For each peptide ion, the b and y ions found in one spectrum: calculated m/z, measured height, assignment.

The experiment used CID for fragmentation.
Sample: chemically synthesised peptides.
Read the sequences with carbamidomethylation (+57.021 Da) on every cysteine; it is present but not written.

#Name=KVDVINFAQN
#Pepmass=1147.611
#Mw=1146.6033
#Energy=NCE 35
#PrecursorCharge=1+
           mz intensity (%)    annotation
-----------------------------------------
      442.266             3            b4
      555.350            17            b5
      593.268             4            y5
      669.393            10            b6
      706.352             5            y6
      805.420             3            y7
      816.461            36            b7
      887.499            55            b8
      920.447             2            y8
     1015.557           100            b9
     1019.516             3            y9
//

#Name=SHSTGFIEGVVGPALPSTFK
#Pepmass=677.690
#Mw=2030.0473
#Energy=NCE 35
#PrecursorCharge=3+
           mz intensity (%)    annotation
-----------------------------------------
      225.098             1            b2
      294.181             2            y2
      430.747            58          y8++
      458.712             5          b9++
      459.258            26          y9++
      482.261             2            y4
      508.246            28         b10++
      508.792            41         y10++
      557.780            50         b11++
      558.327            36         y11++
      579.314            47            y5
      586.837           100         y12++
      617.268             4            b6
      634.817             5         b13++
      651.359             4         y13++
      670.336             6         b14++
      692.398            11            y6
      707.901             2         y14++
      726.878            54         b15++
      730.352             4            b7
      763.435             4            y7
      775.404             1         b16++
      818.920             2         b17++
      859.394             6            b8
      860.488           100            y8
      869.444             5         b18++
      903.985            13         y18++
      916.416            12            b9
      917.509            79            y9
      942.978            11         b19++
     1015.484            25           b10
     1016.578            34           y10
     1114.553            10           b11
     1115.646             6           y11
     1171.574            17           b12
     1172.667            11           y12
//

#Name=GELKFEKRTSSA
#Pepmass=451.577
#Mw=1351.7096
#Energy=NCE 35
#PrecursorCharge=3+
           mz intensity (%)    annotation
-----------------------------------------
      177.087             2            y2
      187.071            17            b2
      288.163             2          b5++
      300.155             2            b3
      325.185            34          y6++
      389.706            49          y7++
      416.732             3          b7++
      428.250            26            b4
      463.241            16          y8++
      494.782             2          b8++
      521.268             5            y5
      527.288            42          y9++
      545.306             1          b9++
      575.319            14            b5
      583.830           100         y10++
      588.822             5         b10++
      632.338            36         b11++
      649.363             3            y6
      704.361            10            b6
      778.405             2            y7
      925.474             2            y8
//

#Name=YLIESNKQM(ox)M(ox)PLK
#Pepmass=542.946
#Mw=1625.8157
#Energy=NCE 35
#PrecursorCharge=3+
           mz intensity (%)    annotation
-----------------------------------------
      277.155            10            b2
      390.239             2            b3
      511.262             1          y8++
      554.778             3          y9++
      619.299             9         y10++
      675.841           100         y11++
      732.383             6         y12++
//

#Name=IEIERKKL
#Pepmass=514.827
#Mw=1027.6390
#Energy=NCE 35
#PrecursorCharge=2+
           mz intensity (%)    annotation
-----------------------------------------
      243.134            17            b2
      260.197             8            y2
      337.221             1          y5++
      356.218             2            b3
      385.232             4          b6++
      388.292             2            y3
      393.763            37          y6++
      449.279           100          b7++
      458.285            42          y7++
      485.261             4            b4
      544.393            10            y4
      641.362             3            b5
      673.436            10            y5
      769.457            24            b6
      786.520            24            y6
      915.562             4            y7
//

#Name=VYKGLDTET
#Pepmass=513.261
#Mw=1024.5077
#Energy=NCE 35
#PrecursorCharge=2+
           mz intensity (%)    annotation
-----------------------------------------
      249.108             8            y2
      263.139            28            b2
      350.156             8            y3
      389.211             4          b7++
      391.234            12            b3
      448.255             8            b4
      453.732            80          b8++
      463.727             8          y8++
      465.183            32            y4
      561.340            60            b5
      635.288            24            y6
      676.366            36            b6
      763.383           100            y7
      777.414            20            b7
      906.457            96            b8
      926.447            12            y8
//

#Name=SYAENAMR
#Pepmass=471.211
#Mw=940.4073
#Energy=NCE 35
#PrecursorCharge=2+
           mz intensity (%)    annotation
-----------------------------------------
      175.119             4            y1
      251.103            32            b2
      306.159             7            y2
      310.645             8          y5++
      322.140             9            b3
      346.163             4          y6++
      377.197             4            y3
      427.695             3          y7++
      451.182             7            b4
      491.239            13            y4
      565.225             2            b5
      620.282            24            y5
      636.262             2            b6
      691.319           100            y6
      767.303             3            b7
//

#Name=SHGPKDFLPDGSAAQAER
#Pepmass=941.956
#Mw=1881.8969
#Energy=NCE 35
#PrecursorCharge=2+
           mz intensity (%)    annotation
-----------------------------------------
      282.120             2            b3
      375.199             2            y3
      503.257             3            y4
      507.267             4            b5
      574.294             3            y5
      622.294             6            b6
      631.312             2         y12++
      645.331             3            y6
      690.831             1         b14++
      732.363             3            y7
      752.873             3         y14++
      769.363             9            b7
      789.385            81            y8
      790.379            33         b16++
      801.400            12         y15++
      829.910            40         y16++
      854.900             3         b17++
      882.447            37            b8
      898.440            11         y17++
      904.412             5            y9
      979.500             2            b9
     1001.465           100           y10
     1094.526            39           b10
     1114.549            20           y11
     1261.617            28           y12
     1309.617             2           b13
     1376.644            16           y13
     1380.654             6           b14
     1504.739             1           y14
     1601.792             8           y15
     1658.813             6           y16
     1708.792             4           b17
//

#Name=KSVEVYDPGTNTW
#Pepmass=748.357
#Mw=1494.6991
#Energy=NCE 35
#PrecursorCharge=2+
           mz intensity (%)    annotation
-----------------------------------------
      306.145             6            y2
      315.203             1            b3
      420.188             2            y3
      444.245             5            b4
      543.314            19            b5
      578.257             1            y5
      595.788             1         b11++
      646.312            50         b12++
      675.310            81            y6
      706.377            41            b6
      790.337            31            y7
      821.404           100            b7
      918.457             2            b8
      953.400            17            y8
      975.478             3            b9
     1052.468             6            y9
     1076.526            12           b10
     1181.511             2           y10
     1190.569            15           b11
     1291.616            11           b12
//

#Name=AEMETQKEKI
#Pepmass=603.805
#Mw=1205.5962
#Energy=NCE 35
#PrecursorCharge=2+
           mz intensity (%)    annotation
-----------------------------------------
      201.087            12            b2
      260.197            18            y2
      323.200             2          y5++
      332.127             7            b3
      373.724             2          y6++
      389.239             6            y3
      438.245            12          y7++
      461.170             7            b4
      474.211             4          b8++
      503.766           100          y8++
      517.334            20            y4
      538.258            43          b9++
      562.218             4            b5
      568.287            14          y9++
      645.393             6            y5
      690.276             8            b6
      746.441            26            y6
      818.371             4            b7
      875.483            33            y7
      947.414            49            b8
     1006.524            17            y8
     1075.509            10            b9
//

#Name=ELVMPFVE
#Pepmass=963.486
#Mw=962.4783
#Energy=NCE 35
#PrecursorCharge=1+
           mz intensity (%)    annotation
-----------------------------------------
      342.202             5            b3
      394.197             5            y3
      473.243             5            b4
      491.250           100            y4
      622.291            34            y5
      717.364            16            b6
      721.359             8            y6
      816.432            79            b7
      834.443             1            y7
//